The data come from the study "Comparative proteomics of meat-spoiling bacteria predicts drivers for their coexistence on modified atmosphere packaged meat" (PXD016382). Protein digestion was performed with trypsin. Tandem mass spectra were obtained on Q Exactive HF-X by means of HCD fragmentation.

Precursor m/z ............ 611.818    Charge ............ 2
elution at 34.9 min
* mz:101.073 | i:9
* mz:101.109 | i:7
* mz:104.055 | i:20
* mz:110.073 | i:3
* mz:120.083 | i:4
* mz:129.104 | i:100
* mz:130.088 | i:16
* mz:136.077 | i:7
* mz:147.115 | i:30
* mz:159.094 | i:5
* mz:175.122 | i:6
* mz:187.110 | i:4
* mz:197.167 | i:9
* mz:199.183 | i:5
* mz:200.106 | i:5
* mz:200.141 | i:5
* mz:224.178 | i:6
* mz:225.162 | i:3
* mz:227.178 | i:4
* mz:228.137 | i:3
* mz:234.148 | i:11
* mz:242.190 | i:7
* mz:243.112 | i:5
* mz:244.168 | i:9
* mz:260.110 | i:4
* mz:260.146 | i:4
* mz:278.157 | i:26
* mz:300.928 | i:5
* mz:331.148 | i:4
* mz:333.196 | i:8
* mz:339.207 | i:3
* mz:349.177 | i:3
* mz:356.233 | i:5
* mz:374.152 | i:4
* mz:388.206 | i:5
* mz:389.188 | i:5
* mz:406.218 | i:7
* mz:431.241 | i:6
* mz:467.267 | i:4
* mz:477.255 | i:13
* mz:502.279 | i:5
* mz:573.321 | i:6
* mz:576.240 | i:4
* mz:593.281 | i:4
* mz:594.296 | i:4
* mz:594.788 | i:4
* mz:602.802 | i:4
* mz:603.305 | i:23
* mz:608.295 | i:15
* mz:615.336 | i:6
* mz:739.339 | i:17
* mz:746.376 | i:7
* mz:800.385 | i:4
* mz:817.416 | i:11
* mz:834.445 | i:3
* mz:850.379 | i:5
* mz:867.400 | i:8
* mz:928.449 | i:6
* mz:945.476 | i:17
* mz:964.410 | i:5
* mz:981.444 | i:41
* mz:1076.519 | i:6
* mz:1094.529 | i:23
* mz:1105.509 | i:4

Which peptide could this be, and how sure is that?
1. KLNQMMAQMK [0.99]

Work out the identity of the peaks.
101.073 is Imm-Q, 101.109 is a1, 104.055 is Imm-M, 129.104 is y1-H2O, 130.088 is y1-NH3, 147.115 is y1, 200.106 is int(AQ), 200.141 is int(LN-CO), 224.178 is b2-H2O, 225.162 is b2-NH3, 228.137 is int(LN), 242.190 is b2, 243.112 is int(NQ), 260.110 is int(QM), 260.146 is y2-H2O, 278.157 is y2, 331.148 is int(MAQ), 339.207 is b3-NH3, 356.233 is b3, 374.152 is int(NQM), 388.206 is y3-H2O, 389.188 is y3-NH3, 406.218 is y3, 467.267 is b4-NH3, 477.255 is y4, 603.305 is prec-NH3 2+, 608.295 is y5, 615.336 is b5, 739.339 is y6, 746.376 is b6, 800.385 is b7-NH3, 817.416 is b7, 850.379 is y7-NH3, 867.400 is y7, 928.449 is b8-NH3, 945.476 is b8, 964.410 is y8-NH3, 981.444 is y8, 1076.519 is b9, 1094.529 is y9

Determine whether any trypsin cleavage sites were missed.
Count: 1. Location: after K1.

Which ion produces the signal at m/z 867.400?
m/z 867.400 is y7: the last 7 residues (QMMAQMK), charge 1+.

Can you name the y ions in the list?
y1, y2, y3, y4, y5, y6, y7, y8 and y9.